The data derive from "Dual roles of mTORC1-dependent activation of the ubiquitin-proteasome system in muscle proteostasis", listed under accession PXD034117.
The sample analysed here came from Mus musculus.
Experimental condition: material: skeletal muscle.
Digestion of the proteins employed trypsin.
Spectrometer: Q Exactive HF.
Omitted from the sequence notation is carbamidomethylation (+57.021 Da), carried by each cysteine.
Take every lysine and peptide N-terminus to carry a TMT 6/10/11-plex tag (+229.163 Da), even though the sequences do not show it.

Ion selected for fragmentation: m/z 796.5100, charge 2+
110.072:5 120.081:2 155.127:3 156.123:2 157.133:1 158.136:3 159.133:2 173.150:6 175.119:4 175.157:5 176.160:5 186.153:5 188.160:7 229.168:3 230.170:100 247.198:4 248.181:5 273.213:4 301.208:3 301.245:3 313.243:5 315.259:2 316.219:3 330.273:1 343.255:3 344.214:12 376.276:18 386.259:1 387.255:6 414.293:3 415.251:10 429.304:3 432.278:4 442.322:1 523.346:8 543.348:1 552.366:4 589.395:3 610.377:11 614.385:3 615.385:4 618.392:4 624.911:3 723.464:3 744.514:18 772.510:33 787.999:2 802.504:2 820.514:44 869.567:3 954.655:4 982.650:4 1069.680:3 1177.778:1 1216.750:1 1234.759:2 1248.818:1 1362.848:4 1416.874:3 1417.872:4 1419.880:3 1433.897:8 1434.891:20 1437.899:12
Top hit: NAKPLSFK
Posterior probability: 0.99
Chemical formula: C66[13C]12H129N14[15N]3O17; Precursor mass error: -0.7 ppm; Intensity explained: 65%; Bond coverage: 7 of 7; From protein: Peptidyl-prolyl cis-trans isomerase FKBP3 (Fkbp3, Q62446); Protein positions: 158-165; Stretches of unproven order: none
Fragment ions:
120.081,imm F
230.170,intact tag
316.219,a1
344.214,b1
376.276,y1
387.255,a2
415.251,b2
429.304,int. AK
523.346,y2
589.395,y6++
610.377,y3
624.911,y7++
723.464,y4
744.514,a3
772.510,b3
787.999,precursor-NH3++
802.504,y5-H2O
820.514,y5
869.567,b4
954.655,a5
982.650,b5
1069.680,b6
1177.778,y6
1216.750,b7
1248.818,y7